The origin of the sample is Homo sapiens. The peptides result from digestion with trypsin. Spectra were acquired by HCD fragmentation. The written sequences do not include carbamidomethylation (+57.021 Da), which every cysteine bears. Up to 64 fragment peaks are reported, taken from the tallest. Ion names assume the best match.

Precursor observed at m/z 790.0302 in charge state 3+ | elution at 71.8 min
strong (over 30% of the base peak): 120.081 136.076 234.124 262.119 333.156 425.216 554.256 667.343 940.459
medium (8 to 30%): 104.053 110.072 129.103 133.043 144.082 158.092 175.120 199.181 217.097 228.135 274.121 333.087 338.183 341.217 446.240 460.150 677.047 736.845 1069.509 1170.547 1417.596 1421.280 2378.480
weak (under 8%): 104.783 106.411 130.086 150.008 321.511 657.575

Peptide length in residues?
20 amino acid residues.

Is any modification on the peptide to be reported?
No modifications to list.

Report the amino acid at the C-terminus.
Arginine, i.e. R.

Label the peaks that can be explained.
104.05 = immonium M, 120.08 = immonium F, 133.04 = immonium C(cam), 136.08 = immonium Y, 158.09 = y1-NH3, 175.12 = y1, 228.14 = int. VGA, 234.12 = a2, 262.12 = b2, 274.12 = int. CL, 333.16 = b3, 338.18 = y2, 341.22 = int. AIVG, 425.22 = y3, 446.24 = b4, 554.26 = y4, 667.34 = y5, 940.46 = y7, 1069.51 = y8, 1170.55 = y9, 1417.60 = y11

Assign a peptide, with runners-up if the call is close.
NFAIVGAMFSCTECLIESYR (0.99)

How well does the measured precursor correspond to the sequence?
Taking 790.0305 as the calculated m/z, the error equals -0.4 ppm.

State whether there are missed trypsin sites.
Count: 0.

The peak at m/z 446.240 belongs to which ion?
Ion b4 is the peak at m/z 446.240: the first 4 residues (NFAI), charge 1+.